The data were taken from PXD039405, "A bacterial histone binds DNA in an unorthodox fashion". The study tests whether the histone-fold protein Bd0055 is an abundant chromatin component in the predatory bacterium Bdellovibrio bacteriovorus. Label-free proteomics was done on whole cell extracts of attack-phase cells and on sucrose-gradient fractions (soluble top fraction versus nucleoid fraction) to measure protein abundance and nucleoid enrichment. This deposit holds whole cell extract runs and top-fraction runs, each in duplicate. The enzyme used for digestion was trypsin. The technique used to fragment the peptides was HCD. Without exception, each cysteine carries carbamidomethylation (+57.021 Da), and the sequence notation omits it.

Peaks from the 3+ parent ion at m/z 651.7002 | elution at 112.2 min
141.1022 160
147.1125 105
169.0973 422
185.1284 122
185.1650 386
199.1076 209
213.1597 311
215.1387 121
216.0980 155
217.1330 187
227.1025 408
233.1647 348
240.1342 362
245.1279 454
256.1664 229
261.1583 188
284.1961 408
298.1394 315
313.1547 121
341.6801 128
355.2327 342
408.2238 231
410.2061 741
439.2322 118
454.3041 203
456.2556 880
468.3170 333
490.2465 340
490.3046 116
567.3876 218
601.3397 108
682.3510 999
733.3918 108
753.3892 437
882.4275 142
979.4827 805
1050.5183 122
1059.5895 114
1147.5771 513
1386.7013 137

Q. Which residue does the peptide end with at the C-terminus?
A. R, arginine.

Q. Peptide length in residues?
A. Number of residues: 20.

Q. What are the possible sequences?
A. {"LVALAVPAAPAPEAPEPPSR": 0.99}

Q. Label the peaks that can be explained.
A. 456.2556 is y4, 682.3510 is y6, 341.6801 is y6++, 753.3892 is y7, 882.4275 is y8, 979.4827 is y9, 490.2465 is y9++, 1050.5183 is y10, 1147.5771 is y11, 1386.7013 is y14, 213.1597 is b2, 284.1961 is b3, 468.3170 is b5, 567.3876 is b6, 245.1279 is y2-NH3, 439.2322 is y4-NH3, 185.1650 is a2, 141.1022 is int PA-CO, 169.0973 is int PA, 185.1284 is int AL, 199.1076 is int PE-CO, 227.1025 is int PE, 240.1342 is int PAA, 256.1664 is int ALA, 298.1394 is int APE, 355.2327 is int VALA, 408.2238 is int PAAPA

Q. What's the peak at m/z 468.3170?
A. m/z 468.3170 is identified as b5, representing the first 5 residues (LVALA), charge 1+.

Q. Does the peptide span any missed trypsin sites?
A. None were missed.

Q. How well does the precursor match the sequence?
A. Calculated m/z: 651.6983; error: +2.9 ppm.

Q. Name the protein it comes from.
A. General secretion pathway protein GspM (B9G79_10945, A0A1Z3N9D0, Bdellovibrio bacteriovorus), residues 197 to 216.